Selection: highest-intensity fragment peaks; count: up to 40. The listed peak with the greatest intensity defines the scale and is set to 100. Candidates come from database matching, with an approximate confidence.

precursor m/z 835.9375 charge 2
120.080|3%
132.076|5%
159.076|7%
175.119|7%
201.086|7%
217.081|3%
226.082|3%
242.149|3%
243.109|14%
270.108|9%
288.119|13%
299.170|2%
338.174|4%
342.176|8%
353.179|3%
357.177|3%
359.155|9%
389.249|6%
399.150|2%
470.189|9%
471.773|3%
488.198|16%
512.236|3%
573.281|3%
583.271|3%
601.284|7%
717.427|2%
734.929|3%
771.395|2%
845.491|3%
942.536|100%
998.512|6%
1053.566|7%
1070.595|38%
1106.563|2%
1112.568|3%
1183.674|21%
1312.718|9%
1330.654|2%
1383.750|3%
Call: ASEAEIQPQTQVTLR
Match confidence: very high, 99%
Chemical formula: C70H119N21O26; Matched intensity: 80%; Backbone bonds with an ion: 10 of 14; Observed mass: 1669.860 Da
Assignments: b2 (159.08), y1 (175.12), int EA (201.09), int SE (217.08), int IQ (242.15), b3-H2O (270.11), b3 (288.12), b4 (359.16), y3 (389.25), b5-H2O (470.19), y8^2 (471.77), b5 (488.20), b6-H2O (583.27), b6 (601.28), y6 (717.43), y7 (845.49), y8 (942.54), y9-NH3 (1053.57), y9 (1070.60), y10 (1183.67), y11 (1312.72), y12 (1383.75)

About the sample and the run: Sampled organism(s): Homo sapiens. Sample details: run type: fraction series; material: primary fibroblasts, quiescent; genotype: mixed 1:1: Atg5 knockout and wild type with vector; method: SILAC 13C6 Arg/Lys heavy (wild type) vs light (Atg5-/-), high-pH fractionation, Q Exactive; silac mix: heavy wild type plus vector, light Atg5-/-; fraction: fraction 3. Spectra were acquired by HCD fragmentation.